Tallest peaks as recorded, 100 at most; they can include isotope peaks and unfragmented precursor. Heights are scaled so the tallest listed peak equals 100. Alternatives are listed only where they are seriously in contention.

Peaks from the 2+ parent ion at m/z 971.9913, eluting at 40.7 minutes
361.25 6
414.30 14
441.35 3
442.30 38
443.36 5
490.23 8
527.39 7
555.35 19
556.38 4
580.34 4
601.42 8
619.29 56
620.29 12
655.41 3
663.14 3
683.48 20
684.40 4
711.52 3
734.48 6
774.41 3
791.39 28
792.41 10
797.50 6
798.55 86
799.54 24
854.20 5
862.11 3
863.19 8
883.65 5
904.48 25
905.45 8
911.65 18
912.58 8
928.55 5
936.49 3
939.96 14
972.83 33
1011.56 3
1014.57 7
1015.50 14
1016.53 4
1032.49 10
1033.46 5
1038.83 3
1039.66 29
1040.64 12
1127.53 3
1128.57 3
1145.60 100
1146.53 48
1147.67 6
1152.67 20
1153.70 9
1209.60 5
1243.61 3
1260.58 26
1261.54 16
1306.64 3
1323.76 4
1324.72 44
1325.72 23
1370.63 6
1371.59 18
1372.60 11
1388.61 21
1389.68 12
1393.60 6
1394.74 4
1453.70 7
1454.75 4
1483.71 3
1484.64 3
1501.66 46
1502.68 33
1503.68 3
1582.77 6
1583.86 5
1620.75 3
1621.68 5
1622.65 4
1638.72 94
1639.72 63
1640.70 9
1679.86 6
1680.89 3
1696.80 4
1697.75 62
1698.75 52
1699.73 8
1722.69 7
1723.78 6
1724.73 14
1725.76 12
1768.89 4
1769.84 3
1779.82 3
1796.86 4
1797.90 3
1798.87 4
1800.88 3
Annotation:
361.25: y3
490.23: y4
619.29: y5
791.39: y7
904.48: y8
1032.49: y9
1145.60: y10
1260.58: y11
1388.61: y12
1501.66: y13
442.30: b1
555.35: b2
683.48: b3
798.55: b4
911.65: b5
1039.66: b6
1152.67: b7
1209.60: b8
1324.72: b9
1453.70: b10
1582.77: b11
1697.75: b12
1768.89: b13
774.41: y7-NH3
1014.57: y9-H2O
1015.50: y9-NH3
1127.53: y10-H2O
1243.61: y11-NH3
1370.63: y12-H2O
1371.59: y12-NH3
1483.71: y13-H2O
1306.64: b9-H2O
1679.86: b12-H2O
414.30: a1
527.39: a2
655.41: a3
883.65: a5
1011.56: a6
443.36: b1 iso1
556.38: b2 iso1
620.29: y5 iso1
684.40: b3 iso1
792.41: y7 iso1
799.54: b4 iso1
905.45: y8 iso1
912.58: b5 iso1
1016.53: y9-NH3 iso1
1033.46: y9 iso1
1040.64: b6 iso1
1146.53: y10 iso1
1153.70: b7 iso1
1261.54: y11 iso1
1325.72: b9 iso1
1372.60: y12-NH3 iso1
1389.68: y12 iso1
1454.75: b10 iso1
1502.68: y13 iso1
1583.86: b11 iso1
1698.75: b12 iso1
1769.84: b13 iso1
Best hit: [+304.2054]-HLQDLQLGDEEDAR (confidence 99%)
Theoretical neutral mass: 1941.9699 Da
Mass error: -0.9 ppm
Matched intensity: 74%
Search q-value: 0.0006
Order taken from the database: none

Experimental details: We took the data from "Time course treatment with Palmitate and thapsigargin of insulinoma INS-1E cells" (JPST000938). Sample species: Rattus rattus. Conditions of this sample: material: INS-1E insulinoma cells; strain: INS-1E. Protein cleavage by trypsin. Acquisition details: instrument LTQ Orbitrap Velos, fragmentation CID. Fragment masses are of low resolution, good to about 0.5 m/z.